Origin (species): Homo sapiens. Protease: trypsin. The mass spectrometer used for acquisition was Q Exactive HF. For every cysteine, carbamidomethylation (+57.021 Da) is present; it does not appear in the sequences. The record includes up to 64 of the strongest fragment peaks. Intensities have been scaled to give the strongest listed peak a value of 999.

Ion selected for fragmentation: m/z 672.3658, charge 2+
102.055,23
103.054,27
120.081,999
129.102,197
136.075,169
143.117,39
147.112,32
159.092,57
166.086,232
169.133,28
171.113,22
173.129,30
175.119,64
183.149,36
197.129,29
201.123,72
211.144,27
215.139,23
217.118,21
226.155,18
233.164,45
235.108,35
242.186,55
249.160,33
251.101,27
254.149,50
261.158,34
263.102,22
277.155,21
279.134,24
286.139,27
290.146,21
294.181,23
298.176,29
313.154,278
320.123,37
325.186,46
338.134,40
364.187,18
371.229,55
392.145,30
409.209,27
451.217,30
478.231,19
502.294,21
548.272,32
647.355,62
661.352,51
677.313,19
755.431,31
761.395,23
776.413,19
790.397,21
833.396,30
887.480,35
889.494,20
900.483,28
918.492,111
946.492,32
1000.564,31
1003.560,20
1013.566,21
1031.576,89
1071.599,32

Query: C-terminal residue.
The residue is phenylalanine (F).

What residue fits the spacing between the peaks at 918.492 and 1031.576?
For a gap of 113.084, the match is leucine or isoleucine (L/I), with residue mass 113.084.

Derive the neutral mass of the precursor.
First m/z − 1.00728, then × 2: 1342.717 Da.

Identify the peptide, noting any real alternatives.
LKEPISSYIFF 0.99

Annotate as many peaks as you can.
y1 = 166.09, y2 = 313.15, b2 = 242.19, b3 = 371.23, b7 = 755.43, b8 = 918.49, b9 = 1031.58, b8-H2O = 900.48, b9-H2O = 1013.57, int(IS-CO) = 173.13, int(PI-CO) = 183.15, int(IS) = 201.12, int(PI) = 211.14, int(IF-CO) = 233.16, int(YI-CO) = 249.16, int(SY) = 251.10, int(IF) = 261.16, int(YI) = 277.16, int(PIS) = 298.18, int(SSY-H2O) = 320.12, int(SSY) = 338.13, int(SYI) = 364.19, int(ISSY) = 451.22, int(PISSY) = 548.27, int(PISSYI) = 661.35, immonium E = 102.06, immonium F = 120.08, immonium Y = 136.08